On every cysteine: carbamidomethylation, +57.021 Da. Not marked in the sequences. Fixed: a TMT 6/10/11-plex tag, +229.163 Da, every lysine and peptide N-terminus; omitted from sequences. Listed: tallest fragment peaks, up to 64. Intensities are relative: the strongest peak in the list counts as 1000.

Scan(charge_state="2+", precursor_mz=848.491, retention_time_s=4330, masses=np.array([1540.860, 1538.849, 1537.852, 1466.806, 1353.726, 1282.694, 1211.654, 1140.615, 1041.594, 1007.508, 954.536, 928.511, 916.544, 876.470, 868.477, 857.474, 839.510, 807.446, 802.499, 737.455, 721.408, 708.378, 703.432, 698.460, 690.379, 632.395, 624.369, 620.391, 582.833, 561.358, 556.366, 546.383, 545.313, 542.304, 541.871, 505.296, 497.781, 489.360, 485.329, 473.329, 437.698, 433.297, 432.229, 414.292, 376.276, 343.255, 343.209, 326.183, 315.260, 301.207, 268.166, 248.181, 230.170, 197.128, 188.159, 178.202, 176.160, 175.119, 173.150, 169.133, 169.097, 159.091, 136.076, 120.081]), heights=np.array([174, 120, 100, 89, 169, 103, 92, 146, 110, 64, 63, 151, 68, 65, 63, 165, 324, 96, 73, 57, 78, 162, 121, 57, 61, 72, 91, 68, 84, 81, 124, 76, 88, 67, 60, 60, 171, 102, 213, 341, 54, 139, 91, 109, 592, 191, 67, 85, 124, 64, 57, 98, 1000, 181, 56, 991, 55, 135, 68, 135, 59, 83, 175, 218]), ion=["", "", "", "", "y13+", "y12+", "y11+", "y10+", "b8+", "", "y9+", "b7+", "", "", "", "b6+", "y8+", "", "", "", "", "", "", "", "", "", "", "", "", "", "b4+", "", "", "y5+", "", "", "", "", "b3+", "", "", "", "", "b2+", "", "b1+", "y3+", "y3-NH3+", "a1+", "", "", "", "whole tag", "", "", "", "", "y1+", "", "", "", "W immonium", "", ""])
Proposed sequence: LAAAWDALIAQPAR
Confidence: 99%
PTMs: only the fixed ones
Molecular formula: C75[13C]4H127N20[15N]O20
Monoisotopic mass: 1694.9671 Da
Explained intensity: 38%
Protein's organism: Mus musculus

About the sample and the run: The sample was obtained from Mus musculus. Experimental condition: run type: fraction series; material: liver; genotype: Hlcs floxed; time: 24 h fasted; tmt mix: eGFP-injected control and iCre-injected Hlcs liver knockout; fraction: 12. Proteins were proteolysed with trypsin. Spectra were recorded on Orbitrap Fusion Lumos using HCD fragmentation.